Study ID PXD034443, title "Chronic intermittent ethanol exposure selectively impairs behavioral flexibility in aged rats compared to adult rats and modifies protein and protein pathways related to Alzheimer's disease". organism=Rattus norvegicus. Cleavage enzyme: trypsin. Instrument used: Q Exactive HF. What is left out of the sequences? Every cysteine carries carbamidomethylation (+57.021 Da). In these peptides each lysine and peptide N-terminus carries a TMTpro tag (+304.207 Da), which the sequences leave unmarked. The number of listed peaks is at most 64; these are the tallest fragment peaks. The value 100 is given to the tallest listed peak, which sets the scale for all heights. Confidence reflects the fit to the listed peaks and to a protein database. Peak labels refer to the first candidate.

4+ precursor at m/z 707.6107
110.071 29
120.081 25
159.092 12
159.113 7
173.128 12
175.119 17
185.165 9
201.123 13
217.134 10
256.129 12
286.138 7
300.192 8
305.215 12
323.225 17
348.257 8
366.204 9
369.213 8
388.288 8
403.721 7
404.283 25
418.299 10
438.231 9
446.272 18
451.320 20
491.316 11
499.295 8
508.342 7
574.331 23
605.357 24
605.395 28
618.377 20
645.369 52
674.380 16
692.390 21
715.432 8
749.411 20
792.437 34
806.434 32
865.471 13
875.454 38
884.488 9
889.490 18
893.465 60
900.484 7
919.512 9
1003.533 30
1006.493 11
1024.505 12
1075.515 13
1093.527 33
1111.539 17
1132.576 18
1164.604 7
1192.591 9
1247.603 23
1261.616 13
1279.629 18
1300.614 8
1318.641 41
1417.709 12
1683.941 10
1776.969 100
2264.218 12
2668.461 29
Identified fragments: y1 +R = 175.119, y4 +SAL = 446.272, y5 +Q = 574.331, y6 +A = 645.369, y7 +F = 792.437, y8 +P = 889.490, y9 +N = 1003.533, y10 +E = 1132.576, y11 +D = 1247.603, y12 +A = 1318.641, y13 +V = 1417.709, b1 +V = 404.283, b2 +S = 491.316, b3 +N = 605.357, b4 +S = 692.390, b5 +G = 749.411, b6 +G = 806.434, b7 +S = 893.465, b8 +M = 1024.505, b9 +S = 1111.539, b4-H2O = 674.380, b7-H2O = 875.454, b8-H2O = 1006.493, b9-H2O = 1093.527, b10-H2O = 1192.591, b11-H2O = 1279.629, a7 = 865.471, internal SL-CO = 173.128, internal SL = 201.123, internal VAD = 286.138, internal VSL = 300.192, imm. F = 120.081, cleaved tag = 305.215
Assignment: VSNSGGSMSVSLVADENPFAQSALR
Conf.: near certain
Modifications: only the fixed ones
Formula: C113[13C]7H196N32[15N]2O42S
Precursor mass error: -0.2 ppm
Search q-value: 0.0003
From protein: Gelsolin (Gsn, Q68FP1)
Protein positions: 301-325
Order taken from the database: V10-L12, S22-L24